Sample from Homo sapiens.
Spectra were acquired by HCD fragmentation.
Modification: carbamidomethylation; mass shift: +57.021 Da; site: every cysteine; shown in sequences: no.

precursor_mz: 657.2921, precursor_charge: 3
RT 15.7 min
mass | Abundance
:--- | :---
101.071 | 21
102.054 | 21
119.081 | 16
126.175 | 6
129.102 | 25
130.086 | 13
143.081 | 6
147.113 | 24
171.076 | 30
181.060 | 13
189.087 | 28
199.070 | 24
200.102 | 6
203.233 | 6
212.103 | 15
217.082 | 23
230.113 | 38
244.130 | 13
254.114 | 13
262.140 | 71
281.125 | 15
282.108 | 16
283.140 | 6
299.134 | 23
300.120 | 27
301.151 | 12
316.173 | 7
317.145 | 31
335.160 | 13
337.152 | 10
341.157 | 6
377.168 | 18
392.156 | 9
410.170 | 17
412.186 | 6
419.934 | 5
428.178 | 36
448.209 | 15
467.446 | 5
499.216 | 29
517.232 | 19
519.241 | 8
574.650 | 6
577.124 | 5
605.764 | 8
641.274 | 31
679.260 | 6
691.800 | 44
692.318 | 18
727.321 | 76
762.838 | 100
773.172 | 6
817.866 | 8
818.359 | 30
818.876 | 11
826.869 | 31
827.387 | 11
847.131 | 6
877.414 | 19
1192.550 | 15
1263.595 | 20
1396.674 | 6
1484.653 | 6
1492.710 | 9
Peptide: QSTQAATASSRNSCAADDK with an M+1 precursor
Confidence: fair
Also possible: Q[+0.9840]STQAATASSRNSCAADDK, speculative
Either deamidation, or the instrument picked a heavier isotope.
From protein: Glycine amidinotransferase, mitochondrial (GATM, P50440) | Measured neutral mass: 1968.854 Da (M+1 peak)
Fragment matches (first sequence):
147.113: y1
262.140: y2
377.168: y3
189.087: y3++
519.241: y5
605.764: y11++
641.274: y12++
691.800: y13++
727.321: y14++
762.838: y15++
826.869: y16++
317.145: b3
129.102: y1-H2O
130.086: y1-NH3
244.130: y2-H2O
817.866: y16-H2O++
818.359: y16-NH3++
199.070: b2-NH3
299.134: b3-H2O
300.120: b3-NH3
428.178: b4-NH3
499.216: b5-NH3
101.071: a1
143.081: internal-AA
200.102: internal-QA
212.103: internal-TQ-H2O
230.113: internal-TQ
283.140: internal-TQA-H2O
301.151: internal-TQA